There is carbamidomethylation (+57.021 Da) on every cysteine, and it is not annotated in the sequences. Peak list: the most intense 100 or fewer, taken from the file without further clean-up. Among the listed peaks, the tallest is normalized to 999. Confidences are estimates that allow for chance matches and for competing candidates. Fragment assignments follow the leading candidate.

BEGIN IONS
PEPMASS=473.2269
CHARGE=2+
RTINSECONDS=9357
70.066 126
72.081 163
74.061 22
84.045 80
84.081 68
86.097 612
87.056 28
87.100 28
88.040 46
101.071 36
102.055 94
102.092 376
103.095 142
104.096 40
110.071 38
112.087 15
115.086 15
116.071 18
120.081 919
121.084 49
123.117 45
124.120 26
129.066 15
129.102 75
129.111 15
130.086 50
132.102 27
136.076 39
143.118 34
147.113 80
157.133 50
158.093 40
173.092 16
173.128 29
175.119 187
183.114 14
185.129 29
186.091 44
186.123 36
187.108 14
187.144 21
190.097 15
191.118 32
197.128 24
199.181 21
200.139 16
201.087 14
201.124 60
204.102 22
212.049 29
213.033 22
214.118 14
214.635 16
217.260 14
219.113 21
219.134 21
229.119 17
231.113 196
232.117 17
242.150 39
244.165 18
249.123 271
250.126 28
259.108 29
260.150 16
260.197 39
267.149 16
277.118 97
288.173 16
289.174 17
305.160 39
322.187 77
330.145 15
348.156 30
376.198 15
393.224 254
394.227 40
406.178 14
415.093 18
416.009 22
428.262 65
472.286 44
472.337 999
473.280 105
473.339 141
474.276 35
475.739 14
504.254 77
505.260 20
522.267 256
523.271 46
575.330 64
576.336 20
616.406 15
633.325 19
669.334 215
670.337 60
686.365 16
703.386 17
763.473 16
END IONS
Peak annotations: [(175.119, "y1"), (322.187, "y2"), (393.224, "y3"), (522.267, "y4"), (669.334, "y5"), (277.118, "b2"), (158.093, "y1-NH3"), (305.160, "y2-NH3"), (376.198, "y3-NH3"), (504.254, "y4-H2O"), (259.108, "b2-H2O"), (406.178, "b3-H2O"), (102.055, "a1"), (249.123, "a2"), (173.092, "internal EA-CO"), (191.118, "internal AF-CO"), (201.087, "internal EA"), (219.113, "internal AF"), (330.145, "internal FEA-H2O"), (348.156, "internal FEA"), (84.045, "imm E-H2O"), (112.087, "imm R-NH3"), (120.081, "imm F"), (121.084, "imm F isotope"), (250.126, "a2 isotope"), (394.227, "y3 isotope"), (505.260, "y4-H2O isotope"), (523.271, "y4 isotope"), (670.337, "y5 isotope")]
Possible peptides:
- EFFEAFR, confident, 99%
Modified residues: none; Elemental formula: C46H60N10O12; Bonds covered: 5 of 6; Precursor neutral mass: 944.439 Da; Residues the ladder does not order: E1-F2

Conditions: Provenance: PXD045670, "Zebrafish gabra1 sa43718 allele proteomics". The sample was obtained from Danio rerio. Proteomics of whole brain homogenates from zebrafish larvae carrying the gabra1 sa43718 nonsense allele compared with wildtype siblings. Pools of nine brains per genotype with two biological replicates were analysed to find proteins with abnormal expression after loss of gabra1 function. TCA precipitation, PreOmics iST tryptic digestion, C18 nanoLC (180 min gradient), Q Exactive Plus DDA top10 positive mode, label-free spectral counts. Recorded for this sample: material: whole brain homogenate. Protease used: trypsin.